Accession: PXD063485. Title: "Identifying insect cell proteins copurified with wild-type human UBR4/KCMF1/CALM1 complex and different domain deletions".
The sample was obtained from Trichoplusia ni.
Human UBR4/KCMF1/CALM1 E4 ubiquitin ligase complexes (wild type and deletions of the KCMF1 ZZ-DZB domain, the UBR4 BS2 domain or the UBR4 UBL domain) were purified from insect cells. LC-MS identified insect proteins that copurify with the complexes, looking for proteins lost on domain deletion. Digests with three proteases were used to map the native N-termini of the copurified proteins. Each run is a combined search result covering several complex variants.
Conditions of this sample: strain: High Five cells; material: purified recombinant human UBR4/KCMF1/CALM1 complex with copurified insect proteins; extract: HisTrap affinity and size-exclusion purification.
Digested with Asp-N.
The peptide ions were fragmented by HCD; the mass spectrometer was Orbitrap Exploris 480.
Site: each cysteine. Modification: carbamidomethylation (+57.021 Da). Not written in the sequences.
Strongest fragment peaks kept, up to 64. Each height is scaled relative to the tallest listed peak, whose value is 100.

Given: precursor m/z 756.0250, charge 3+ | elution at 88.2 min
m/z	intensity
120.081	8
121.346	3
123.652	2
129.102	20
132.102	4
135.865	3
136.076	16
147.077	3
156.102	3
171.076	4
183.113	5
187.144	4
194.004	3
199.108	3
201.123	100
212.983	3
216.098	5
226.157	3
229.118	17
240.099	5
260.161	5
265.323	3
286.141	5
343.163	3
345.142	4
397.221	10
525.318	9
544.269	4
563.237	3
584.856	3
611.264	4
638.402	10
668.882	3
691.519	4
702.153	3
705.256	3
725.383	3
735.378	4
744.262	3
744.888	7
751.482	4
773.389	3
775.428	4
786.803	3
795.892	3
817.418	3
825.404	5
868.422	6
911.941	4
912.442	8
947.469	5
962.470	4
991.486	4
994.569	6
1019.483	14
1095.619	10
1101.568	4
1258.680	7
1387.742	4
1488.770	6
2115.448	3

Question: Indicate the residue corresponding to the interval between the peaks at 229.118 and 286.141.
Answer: The two peaks differ by 57.023; this matches glycine (G), residue mass 57.021.

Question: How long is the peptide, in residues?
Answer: 20 amino acid residues.

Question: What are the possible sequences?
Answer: DLGGTSSCTEYTNEIIKHLQ
ID confidence: 99%
Alternatives: none close

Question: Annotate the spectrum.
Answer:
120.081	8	?
121.346	3	?
123.652	2	?
129.102	20	?
132.102	4	?
135.865	3	?
136.076	16	imm. Y
147.077	3	y1
156.102	3	?
171.076	4	?
183.113	5	?
187.144	4	?
194.004	3	?
199.108	3	?
201.123	100	a2
212.983	3	?
216.098	5	int(TN)
226.157	3	?
229.118	17	b2
240.099	5	?
260.161	5	y2
265.323	3	?
286.141	5	b3
343.163	3	b4
345.142	4	int(TNE)
397.221	10	y3
525.318	9	y4
544.269	4	?
563.237	3	?
584.856	3	?
611.264	4	?
638.402	10	y5
668.882	3	?
691.519	4	?
702.153	3	?
705.256	3	?
725.383	3	?
735.378	4	?
744.262	3	?
744.888	7	y12++
751.482	4	y6
773.389	3	?
775.428	4	?
786.803	3	?
795.892	3	?
817.418	3	?
825.404	5	?
868.422	6	y14++
911.941	4	y15++
912.442	8	y15++ M+1
947.469	5	?
962.470	4	y16++
991.486	4	?
994.569	6	y8
1019.483	14	y18++
1095.619	10	y9
1101.568	4	?
1258.680	7	y10
1387.742	4	y11
1488.770	6	y12
2115.448	3	?